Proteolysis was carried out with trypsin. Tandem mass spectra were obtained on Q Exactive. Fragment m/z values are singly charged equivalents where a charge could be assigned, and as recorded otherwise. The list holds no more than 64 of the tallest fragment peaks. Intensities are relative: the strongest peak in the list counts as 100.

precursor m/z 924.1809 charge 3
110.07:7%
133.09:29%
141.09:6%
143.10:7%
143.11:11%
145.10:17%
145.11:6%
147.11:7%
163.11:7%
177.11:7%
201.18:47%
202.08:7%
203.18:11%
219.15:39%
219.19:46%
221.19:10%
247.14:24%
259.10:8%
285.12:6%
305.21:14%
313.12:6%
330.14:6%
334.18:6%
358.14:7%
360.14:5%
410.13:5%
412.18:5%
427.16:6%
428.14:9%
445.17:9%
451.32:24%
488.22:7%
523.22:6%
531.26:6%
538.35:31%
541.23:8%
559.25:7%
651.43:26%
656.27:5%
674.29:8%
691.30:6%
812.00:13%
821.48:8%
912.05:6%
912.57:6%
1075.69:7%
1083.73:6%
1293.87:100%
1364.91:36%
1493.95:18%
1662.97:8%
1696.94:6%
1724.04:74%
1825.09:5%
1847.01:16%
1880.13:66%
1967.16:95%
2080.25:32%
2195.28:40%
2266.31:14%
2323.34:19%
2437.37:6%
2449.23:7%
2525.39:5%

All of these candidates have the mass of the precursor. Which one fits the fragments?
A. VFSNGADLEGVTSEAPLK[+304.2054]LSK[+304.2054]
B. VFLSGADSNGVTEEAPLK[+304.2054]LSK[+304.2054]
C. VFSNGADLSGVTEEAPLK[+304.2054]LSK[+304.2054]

Answer: C

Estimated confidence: secure, 99%
Fragment matches: {"451.32": "y1 +K[+304.2054]", "538.35": "y2 +S", "651.43": "y3 +L", "1083.73": "y4 +K[+304.2054]", "1293.87": "y6 +PL", "1364.91": "y7 +A", "1493.95": "y8 +E", "812.00": "y9^2 +E", "1724.04": "y10 +T", "912.05": "y11^2 +V", "1880.13": "y12 +G", "1967.16": "y13 +S", "2080.25": "y14 +L", "2195.28": "y15 +D", "2266.31": "y16 +A", "2323.34": "y17 +G", "2437.37": "y18 +N", "247.14": "b2 +VF", "334.18": "b3 +S", "691.30": "b7", "488.22": "b5-NH3", "559.25": "b6-NH3", "219.15": "a2", "202.08": "internal SN", "259.10": "internal SNG", "330.14": "internal SNGA", "358.14": "internal NGAD", "360.14": "internal TEE", "305.21": "cleaved tag"}